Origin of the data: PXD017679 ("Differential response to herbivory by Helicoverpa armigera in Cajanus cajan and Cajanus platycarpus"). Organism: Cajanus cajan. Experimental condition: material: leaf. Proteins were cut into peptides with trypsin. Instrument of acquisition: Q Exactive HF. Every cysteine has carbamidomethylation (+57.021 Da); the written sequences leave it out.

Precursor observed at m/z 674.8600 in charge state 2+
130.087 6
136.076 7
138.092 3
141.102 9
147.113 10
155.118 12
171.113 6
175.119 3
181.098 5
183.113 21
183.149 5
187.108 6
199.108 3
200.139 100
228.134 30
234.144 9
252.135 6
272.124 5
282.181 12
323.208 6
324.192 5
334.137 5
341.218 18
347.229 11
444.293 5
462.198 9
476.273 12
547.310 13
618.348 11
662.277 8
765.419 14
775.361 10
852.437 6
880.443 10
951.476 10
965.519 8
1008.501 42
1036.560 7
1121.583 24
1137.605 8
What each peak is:
y1	147.113
y2	234.144
y3	347.229
y4	476.273
y5	547.310
y6	618.348
y7	765.419
y8	880.443
y9	951.476
y10	1008.501
y11	1121.583
b2	228.134
b3	341.218
y1-NH3	130.087
b3-H2O	323.208
b3-NH3	324.192
a2	200.139
internal-LG	171.113
internal-AAE	272.124
Peptide matches: {"NLLGADFAAELSK": 0.99}
PTMs: none
Molecular formula: C60H97N15O20
Theoretical neutral mass: 1347.7034 Da
Precursor mass error: +1.5 ppm
Intensity explained: 68%
Bonds covered: 11 of 12
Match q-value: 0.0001
Source protein: Protein transport protein Sec24-like At3g07100 family (KK1_010873, A0A151TX47)
Species: Cajanus cajan
Precursor neutral mass: 1347.705 Da